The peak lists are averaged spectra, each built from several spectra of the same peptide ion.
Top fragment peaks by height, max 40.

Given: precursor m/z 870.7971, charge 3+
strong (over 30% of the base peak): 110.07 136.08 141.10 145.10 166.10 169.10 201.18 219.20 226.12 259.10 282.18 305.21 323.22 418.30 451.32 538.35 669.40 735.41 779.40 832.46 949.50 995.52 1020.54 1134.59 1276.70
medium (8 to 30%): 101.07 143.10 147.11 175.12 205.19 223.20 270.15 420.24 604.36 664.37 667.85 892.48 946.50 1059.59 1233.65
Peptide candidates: {"(+304.21)-LMDDLGANVTPAIYYMSK(+304.21)": "99%"}
Modifications: an iTRAQ 8-plex tag on the N-terminus and an iTRAQ 8-plex tag on K18
Elemental formula: C103[13C]14H188N26[15N]2O34S2
Monoisotopic mass: 2609.3695 Da
Share of listed intensity explained: 56%
Cleavages seen: 14 of 17
Source protein: Thiol:disulfide interchange protein DsbG (dsbG, P77202)
Location: 208-225
Order not shown by the fragments: M2-D3, P11-I13
Peak identities:
- 136.08: immonium Y
- 141.10: int. PA-28
- 169.10: int. PA
- 270.15: int. TPA
- 282.18: int. PAI
- 305.21: cleaved tag
- 418.30: b1
- 451.32: y1
- 538.35: y2
- 664.37: b3
- 669.40: y3
- 779.40: b4
- 832.46: y4
- 892.48: b5
- 949.50: b6
- 995.52: y5
- 1020.54: b7
- 1134.59: b8
- 1233.65: b9
- 1276.70: y8

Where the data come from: The sample was prepared from Escherichia coli. Dissociation method: HCD.